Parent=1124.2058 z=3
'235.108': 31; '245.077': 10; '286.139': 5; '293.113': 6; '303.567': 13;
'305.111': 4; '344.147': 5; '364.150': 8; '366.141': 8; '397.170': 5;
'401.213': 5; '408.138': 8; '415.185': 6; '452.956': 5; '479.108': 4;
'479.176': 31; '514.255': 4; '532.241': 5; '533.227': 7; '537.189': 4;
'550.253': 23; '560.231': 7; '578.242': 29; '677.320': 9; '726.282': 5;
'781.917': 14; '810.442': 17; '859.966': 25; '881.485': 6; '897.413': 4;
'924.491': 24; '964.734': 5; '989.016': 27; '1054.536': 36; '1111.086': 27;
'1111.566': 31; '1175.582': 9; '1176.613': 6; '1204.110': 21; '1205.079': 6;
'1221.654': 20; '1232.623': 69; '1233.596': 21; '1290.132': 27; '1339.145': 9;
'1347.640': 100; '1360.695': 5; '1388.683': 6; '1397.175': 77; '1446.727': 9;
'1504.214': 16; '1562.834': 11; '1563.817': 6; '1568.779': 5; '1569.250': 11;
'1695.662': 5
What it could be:
* AYEDVVDDGGELMEERPPFPATAAPLAQPER, very strong
Elemental formula: C147H224N38O51S
Share of listed intensity explained: 80%
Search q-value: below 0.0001
From protein: ARVCF delta catenin family member (ARVCF, A0A3Q1LPQ8)
Location: 310-340
Measured neutral mass: 3369.596 Da
Order not fixed by the main ion series: A1-Y2, P17-F19, P20-A23, P25-Q28, P29-R31
Marked peaks: 235.108 b2+; 245.077 internal ED; 293.113 internal YE; 344.147 internal EDV; 364.150 b3+; 401.213 y3+; 408.138 internal YED; 479.176 b4+; 550.253 a5+; 560.231 b5-H2O+; 578.242 b5+; 677.320 b6+; 781.917 y15++; 810.442 y7+; 859.966 y16++; 881.485 y8+; 924.491 y17++; 989.016 y18++; 1054.536 y19++; 1111.086 y20++; 1175.582 y21++; 1204.110 y22++; 1221.654 y12+; 1232.623 y23++; 1290.132 y24++; 1339.145 y25-NH3++; 1347.640 y25++; 1388.683 y26-NH3++; 1397.175 y26++; 1446.727 y27++; 1504.214 y28++; 1562.834 y15+

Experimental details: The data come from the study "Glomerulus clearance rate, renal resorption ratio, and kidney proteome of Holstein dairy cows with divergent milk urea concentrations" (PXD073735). Sample source (organism): Bos taurus. Recorded for this sample: strain: German Holstein; material: kidney cortex and medulla; medium: total mixed ration, 15% crude protein. Digestion was done with trypsin. Instrument | Q Exactive HF.